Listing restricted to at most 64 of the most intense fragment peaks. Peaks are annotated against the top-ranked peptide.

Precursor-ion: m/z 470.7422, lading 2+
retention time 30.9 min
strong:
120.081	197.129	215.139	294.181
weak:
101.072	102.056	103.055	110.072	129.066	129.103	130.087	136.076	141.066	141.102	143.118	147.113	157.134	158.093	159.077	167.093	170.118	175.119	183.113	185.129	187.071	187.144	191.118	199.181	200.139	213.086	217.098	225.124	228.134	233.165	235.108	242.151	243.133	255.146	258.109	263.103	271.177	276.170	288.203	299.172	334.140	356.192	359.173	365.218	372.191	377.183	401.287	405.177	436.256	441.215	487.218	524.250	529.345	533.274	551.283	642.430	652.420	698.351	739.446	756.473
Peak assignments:
y1 +K	147.11
y2 +F	294.18
y3 +A	365.22
y4 +A	436.26
y5 +D	551.28
y6 +F	698.35
b2 +EL	243.13
y1-H2O	129.10
y1-NH3	130.09
y2-H2O	276.17
y5-H2O	533.27
b2-H2O	225.12
b3-H2O	372.19
b4-H2O	487.22
a1	102.06
a2	215.14
internal-DA-CO	159.08
internal-DA	187.07
internal-FD-CO	235.11
internal-DAA	258.11
internal-FD	263.10
internal-FDA	334.14
internal-FDAA	405.18
F immonium	120.08
ID: ELFDAAFK 99%
Modified residues: none
Elemental formula: C45H65N9O13
Theoretical neutral mass: 939.4702 Da
Mass error: -0.4 ppm
Bond coverage: 6 of 7
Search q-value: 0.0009
Precursor neutral mass: 939.470 Da
Order not shown by the fragments: E1-L2

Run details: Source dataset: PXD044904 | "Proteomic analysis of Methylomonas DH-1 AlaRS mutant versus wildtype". The sample originates from Methylomonas sp. Conditions of this sample: strain: DH-1; material: cells; medium: nitrate mineral salts medium with 20% methane. Proteins were digested with trypsin. Run on Q Exactive Plus, fragmented with HCD.